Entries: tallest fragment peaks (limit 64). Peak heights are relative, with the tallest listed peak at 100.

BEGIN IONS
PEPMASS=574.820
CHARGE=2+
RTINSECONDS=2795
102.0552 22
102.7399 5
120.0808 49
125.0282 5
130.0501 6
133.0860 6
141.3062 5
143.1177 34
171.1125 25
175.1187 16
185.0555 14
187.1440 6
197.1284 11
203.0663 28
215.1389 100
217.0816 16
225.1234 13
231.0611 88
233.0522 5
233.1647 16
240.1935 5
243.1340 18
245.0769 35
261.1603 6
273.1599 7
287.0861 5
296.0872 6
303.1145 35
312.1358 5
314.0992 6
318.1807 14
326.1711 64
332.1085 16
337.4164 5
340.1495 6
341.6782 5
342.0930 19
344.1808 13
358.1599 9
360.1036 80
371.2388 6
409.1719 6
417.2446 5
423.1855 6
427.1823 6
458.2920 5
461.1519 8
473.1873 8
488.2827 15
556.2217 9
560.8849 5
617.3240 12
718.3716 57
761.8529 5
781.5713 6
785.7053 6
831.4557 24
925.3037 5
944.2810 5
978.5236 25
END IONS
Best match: AVFLTEALER - confident, 99%
PTMs: none
Calculated monoisotopic mass: 1147.6237 Da
Share of listed intensity explained: 36%
Organism: Homo sapiens
Observed mass: 1147.625 Da
Peak assignments: {"immonium E": 102.0552, "immonium F": 120.0808, "a2": 143.1177, "b2": 171.1125, "y1": 175.1187, "b3": 318.1807, "int LTE-H2O": 326.1711, "int LTE": 344.1808, "y3": 417.2446, "y4": 488.2827, "y5": 617.3240, "y6": 718.3716, "y7": 831.4557, "y8": 978.5236}

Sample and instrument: Origin (species): Homo sapiens. Sample details: material: buccal epithelial cells; clinical group: schizophrenia. The proteins underwent trypsin digestion. Instrument = Q Exactive HF-X; fragmentation = HCD.